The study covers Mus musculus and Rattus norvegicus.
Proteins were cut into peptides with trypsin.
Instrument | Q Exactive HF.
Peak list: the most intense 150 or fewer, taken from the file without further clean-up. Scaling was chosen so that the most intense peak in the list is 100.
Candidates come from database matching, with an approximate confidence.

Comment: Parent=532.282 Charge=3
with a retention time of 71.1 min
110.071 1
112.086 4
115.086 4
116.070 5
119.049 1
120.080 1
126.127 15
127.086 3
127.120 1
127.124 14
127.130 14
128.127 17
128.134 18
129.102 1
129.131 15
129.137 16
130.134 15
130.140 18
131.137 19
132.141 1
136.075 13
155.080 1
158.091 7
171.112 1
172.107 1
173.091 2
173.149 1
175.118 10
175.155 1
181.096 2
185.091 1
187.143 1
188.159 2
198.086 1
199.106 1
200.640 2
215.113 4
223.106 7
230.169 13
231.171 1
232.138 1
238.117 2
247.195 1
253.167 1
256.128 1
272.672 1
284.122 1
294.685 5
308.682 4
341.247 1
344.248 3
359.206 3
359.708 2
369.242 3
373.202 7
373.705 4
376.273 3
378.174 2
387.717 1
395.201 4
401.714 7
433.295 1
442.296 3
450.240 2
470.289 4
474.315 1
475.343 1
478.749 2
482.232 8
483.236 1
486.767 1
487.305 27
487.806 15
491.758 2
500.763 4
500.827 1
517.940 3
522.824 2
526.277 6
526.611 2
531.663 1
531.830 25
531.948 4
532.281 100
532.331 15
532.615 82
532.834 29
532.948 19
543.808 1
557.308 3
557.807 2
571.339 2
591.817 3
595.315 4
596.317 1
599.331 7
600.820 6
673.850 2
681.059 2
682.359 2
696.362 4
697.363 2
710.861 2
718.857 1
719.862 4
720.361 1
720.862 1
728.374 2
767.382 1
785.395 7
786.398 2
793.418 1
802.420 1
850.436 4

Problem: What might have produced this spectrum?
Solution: [+229.1629]-RTEEGPTLSYGR - 0.99

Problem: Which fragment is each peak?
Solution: 112.086 R-NH3 immonium, 126.127 reporter, 127.086 internal-GP-CO, 127.120 reporter, 127.124 reporter, 127.130 reporter, 128.127 reporter, 128.134 reporter, 129.131 reporter, 129.137 reporter, 130.134 reporter, 130.140 reporter, 131.137 reporter, 132.141 reporter iso1, 136.075 Y immonium, 155.080 internal-GP, 158.091 y1-NH3, 171.112 internal-PT-CO, 175.118 y1, 181.096 internal-PT-H2O, 199.106 internal-PT, 215.113 y2-NH3, 230.169 whole tag, 231.171 whole tag iso1, 232.138 y2, 238.117 internal-GPT-H2O, 256.128 internal-GPT, 284.122 internal-EGP, 308.682 b3++, 373.202 b4++, 373.705 b4++ iso1, 378.174 y3-NH3, 395.201 y3, 401.714 b5++, 450.240 b6++, 470.289 b2-NH3, 482.232 y4, 483.236 y4 iso1, 491.758 b7-H2O++, 500.763 b7++, 526.277 precursor-H2O+++, 526.611 precursor-H2O+++ iso1, 532.281 precursor+++, 532.615 precursor+++ iso1, 532.948 precursor+++ iso2, 557.308 b8++, 557.807 b8++ iso1, 591.817 b9-H2O++, 595.315 y5, 596.317 y5 iso1, 599.331 b3-NH3, 600.820 b9++, 682.359 b10++, 696.362 y6, 697.363 y6 iso1, 710.861 b11++, 728.374 b4-NH3, 785.395 b5-NH3, 786.398 b5-NH3 iso1, 793.418 y7, 802.420 b5, 850.436 y8

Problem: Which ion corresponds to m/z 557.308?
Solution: The ion observed at m/z 557.308 is b8++. It represents the first 8 residues (RTEEGPTL), charge 2+.

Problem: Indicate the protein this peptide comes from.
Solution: Matrin-3 (Matr3, Q8K310, Mus musculus), residues 149 to 160; it is shared, with other genes numbering 3.